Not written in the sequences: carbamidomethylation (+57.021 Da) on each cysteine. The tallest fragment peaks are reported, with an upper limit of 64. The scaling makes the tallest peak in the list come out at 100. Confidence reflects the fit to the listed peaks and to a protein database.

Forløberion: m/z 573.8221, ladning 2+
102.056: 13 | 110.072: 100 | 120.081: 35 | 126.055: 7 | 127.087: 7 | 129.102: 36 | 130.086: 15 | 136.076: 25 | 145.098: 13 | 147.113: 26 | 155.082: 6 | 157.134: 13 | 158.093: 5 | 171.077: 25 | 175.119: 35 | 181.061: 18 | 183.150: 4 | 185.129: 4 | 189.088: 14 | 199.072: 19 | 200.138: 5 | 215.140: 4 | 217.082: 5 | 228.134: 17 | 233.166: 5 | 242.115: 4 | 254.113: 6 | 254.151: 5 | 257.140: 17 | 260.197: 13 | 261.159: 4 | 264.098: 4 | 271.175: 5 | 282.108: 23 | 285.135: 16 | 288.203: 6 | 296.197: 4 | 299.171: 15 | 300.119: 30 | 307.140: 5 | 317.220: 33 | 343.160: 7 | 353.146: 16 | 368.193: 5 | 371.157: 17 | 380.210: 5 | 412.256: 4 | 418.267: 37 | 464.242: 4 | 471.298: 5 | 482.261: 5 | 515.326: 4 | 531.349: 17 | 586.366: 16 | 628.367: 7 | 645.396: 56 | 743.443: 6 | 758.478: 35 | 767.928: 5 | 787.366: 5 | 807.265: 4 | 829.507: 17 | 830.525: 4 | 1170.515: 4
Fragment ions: a1 at 102.056; y1-H2O at 129.102; y1-NH3 at 130.086; y1 at 147.113; a2 at 189.088; b2-H2O at 199.072; b2 at 217.082; y2 at 260.197; int. AIN at 299.171; b3-H2O at 300.119; y3 at 317.220; b4-H2O at 371.157; int. AINL at 412.256; y4 at 418.267; y5 at 531.349; y6-NH3 at 628.367; y6 at 645.396; y7 at 758.478
Best hit: ESTAINLTGLK 0.99
Monoisotopic mass: 1145.6292 Da
Matched intensity: 42%
Cleavages seen: 8 of 10
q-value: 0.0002
Source protein: phosphoserine transaminase (ser-7, Q7RWH9)
Protein's organism: Neurospora crassa

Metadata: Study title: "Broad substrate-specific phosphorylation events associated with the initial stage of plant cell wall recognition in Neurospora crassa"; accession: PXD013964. The sample comes from Neurospora crassa. Experimental condition: strain: FGSC 2489; genotype: wild type; medium: Vogel's salts, pre-grown on 2% sucrose; treatment: D-galacturonic acid + L-rhamnose; dose: 1 mM each; time: 2 minute. Protein digestion was performed with trypsin. Tandem mass spectra were obtained on Q Exactive.